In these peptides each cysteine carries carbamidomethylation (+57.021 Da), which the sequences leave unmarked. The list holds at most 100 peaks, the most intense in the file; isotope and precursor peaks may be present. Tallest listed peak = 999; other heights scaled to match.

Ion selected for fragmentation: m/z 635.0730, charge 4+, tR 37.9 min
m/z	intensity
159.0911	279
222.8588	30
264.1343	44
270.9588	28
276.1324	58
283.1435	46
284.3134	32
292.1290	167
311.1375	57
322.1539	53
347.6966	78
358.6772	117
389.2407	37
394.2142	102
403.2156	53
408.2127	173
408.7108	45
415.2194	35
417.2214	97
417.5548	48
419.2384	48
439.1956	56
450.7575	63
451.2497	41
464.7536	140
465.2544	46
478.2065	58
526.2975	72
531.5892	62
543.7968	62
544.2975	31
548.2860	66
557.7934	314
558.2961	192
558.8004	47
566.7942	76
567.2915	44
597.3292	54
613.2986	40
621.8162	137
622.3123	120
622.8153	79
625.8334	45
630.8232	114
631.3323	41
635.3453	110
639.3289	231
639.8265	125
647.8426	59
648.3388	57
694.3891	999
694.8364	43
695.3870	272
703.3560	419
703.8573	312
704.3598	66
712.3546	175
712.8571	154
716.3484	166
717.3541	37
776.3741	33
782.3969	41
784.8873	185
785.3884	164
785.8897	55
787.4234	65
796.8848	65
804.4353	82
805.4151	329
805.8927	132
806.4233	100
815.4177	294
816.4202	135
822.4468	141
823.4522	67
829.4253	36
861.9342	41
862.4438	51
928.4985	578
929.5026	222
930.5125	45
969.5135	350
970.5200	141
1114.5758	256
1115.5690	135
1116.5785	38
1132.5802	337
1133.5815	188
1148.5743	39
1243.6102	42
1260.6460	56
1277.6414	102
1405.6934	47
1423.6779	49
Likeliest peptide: VNHHLDVLWYQYFQPAHLEK [99%]
Mods: none
Explained intensity: 86%
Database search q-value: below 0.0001
Source protein: Superoxide dismutase [Ni] (sodN, A0A0D8FWJ3)
Specificity: one end was not made by the enzyme
Stretches of unproven order: V1-D6, L18-K20
Matched peaks: y3 389.2407, y4 526.2975, y5 597.3292, y6 694.3891, y6++ 347.6966, y7 822.4468, y8 969.5135, y9 1132.5802, y9++ 566.7942, y10 1260.6460, y10++ 630.8232, y11++ 712.3546, y13++ 861.9342, b6 716.3484, b6++ 358.6772, b7 815.4177, b7++ 408.2127, b8 928.4985, b8++ 464.7536, b9 1114.5758, b9++ 557.7934, b10 1277.6414, b10++ 639.3289, b11 1405.6934, b11++ 703.3560, b12++ 784.8873, y7-H2O 804.4353, y7-NH3 805.4151, y7-NH3++ 403.2156, y10-NH3 1243.6102, y10-H2O++ 621.8162, y12-NH3++ 796.8848, b11-NH3++ 694.8364, b12-NH3++ 776.3741, a7 787.4234, internal YQ-CO 264.1343, internal FQ 276.1324, internal YF-CO 283.1435, internal YQ 292.1290, internal YF 311.1375, internal PAHL 419.2384, internal QYF 439.1956, internal WYQ 478.2065, internal PAHLE 548.2860, imm W 159.0911, b7++ M+1 408.7108, b8++ M+1 465.2544, b9++ M+1 558.2961, b9++ M+2 558.8004, y9++ M+1 567.2915, y10-H2O++ M+1 622.3123, y10-H2O++ M+2 622.8153, b10++ M+1 639.8265, y6 M+1 695.3870, b11++ M+1 703.8573, b11++ M+2 704.3598, y11++ M+1 712.8571, b6 M+1 717.3541, b12++ M+1 785.3884, b12++ M+2 785.8897, y7-NH3 M+1 806.4233, b7 M+1 816.4202, y7 M+1 823.4522, b8 M+1 929.5026, b8 M+2 930.5125, y8 M+1 970.5200, y9 M+1 1133.5815

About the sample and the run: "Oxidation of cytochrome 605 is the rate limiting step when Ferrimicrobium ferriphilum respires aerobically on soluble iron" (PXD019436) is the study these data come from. Species of origin: Ferrimicrobium acidiphilum DSM 19497. Recorded for this sample: strain: DSM 19497; material: cells. Cleavage enzyme: trypsin. Spectra were recorded on Orbitrap Fusion using HCD fragmentation.